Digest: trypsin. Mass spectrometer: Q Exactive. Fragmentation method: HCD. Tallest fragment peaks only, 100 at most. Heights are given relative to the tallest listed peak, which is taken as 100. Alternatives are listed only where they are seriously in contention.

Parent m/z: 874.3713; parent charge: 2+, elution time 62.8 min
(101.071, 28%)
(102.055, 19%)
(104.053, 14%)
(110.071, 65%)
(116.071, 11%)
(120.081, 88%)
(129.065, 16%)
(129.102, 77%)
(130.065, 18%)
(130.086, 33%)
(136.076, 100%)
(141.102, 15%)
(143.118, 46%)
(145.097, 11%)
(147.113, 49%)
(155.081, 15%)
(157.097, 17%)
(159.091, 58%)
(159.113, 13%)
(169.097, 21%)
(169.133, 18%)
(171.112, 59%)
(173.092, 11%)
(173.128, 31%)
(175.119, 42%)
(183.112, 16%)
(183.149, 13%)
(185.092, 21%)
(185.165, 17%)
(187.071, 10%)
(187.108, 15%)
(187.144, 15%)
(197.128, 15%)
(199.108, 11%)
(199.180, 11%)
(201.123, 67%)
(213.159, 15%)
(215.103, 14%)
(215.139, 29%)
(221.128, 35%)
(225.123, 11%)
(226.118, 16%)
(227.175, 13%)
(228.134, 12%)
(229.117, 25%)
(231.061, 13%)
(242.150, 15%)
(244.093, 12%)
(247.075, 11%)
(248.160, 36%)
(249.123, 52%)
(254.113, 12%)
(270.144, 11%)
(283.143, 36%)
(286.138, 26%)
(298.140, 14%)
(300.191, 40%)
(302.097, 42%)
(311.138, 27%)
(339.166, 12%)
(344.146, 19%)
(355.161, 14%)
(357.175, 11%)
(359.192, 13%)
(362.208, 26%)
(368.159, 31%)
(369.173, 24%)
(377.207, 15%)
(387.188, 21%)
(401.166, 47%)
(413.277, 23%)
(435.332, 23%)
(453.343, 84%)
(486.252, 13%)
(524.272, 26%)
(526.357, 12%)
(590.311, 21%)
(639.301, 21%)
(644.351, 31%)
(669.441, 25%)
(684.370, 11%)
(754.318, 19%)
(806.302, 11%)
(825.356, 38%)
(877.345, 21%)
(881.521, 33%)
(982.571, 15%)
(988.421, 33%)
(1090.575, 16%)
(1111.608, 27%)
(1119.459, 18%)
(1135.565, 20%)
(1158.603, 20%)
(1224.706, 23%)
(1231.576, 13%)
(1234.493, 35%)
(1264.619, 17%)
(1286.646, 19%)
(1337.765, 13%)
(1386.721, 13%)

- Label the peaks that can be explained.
  y1 +K = 147.113, y2 +T = 248.160, y3 +E = 377.207, y4 +F = 524.272, y5 +D = 639.301, y6 +D = 754.318, y7 +A = 825.356, y8 +Y = 988.421, y9 +M = 1119.459, y10 +D = 1234.493, b2 +VA = 171.112, b3 +D = 286.138, b4 +D = 401.166, y1-H2O = 129.102, y1-NH3 = 130.086, y3-H2O = 359.192, a2 = 143.118, internal ADD = 302.097, internal DDI = 344.146, immonium E = 102.055, immonium M = 104.053, immonium F = 120.081, immonium Y = 136.076

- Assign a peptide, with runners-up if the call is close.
  VADDIDMYADDFETK
Confidence in the match: 99%
Alternative assignments: none

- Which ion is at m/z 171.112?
  The peak at m/z 171.112 is the ion b2, which here means the first 2 residues (VA), charge 1+.

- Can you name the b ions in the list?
  b2, b3 and b4.

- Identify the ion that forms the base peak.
  m/z 136.076 corresponds to immonium Y, i.e. the immonium ion of tyrosine.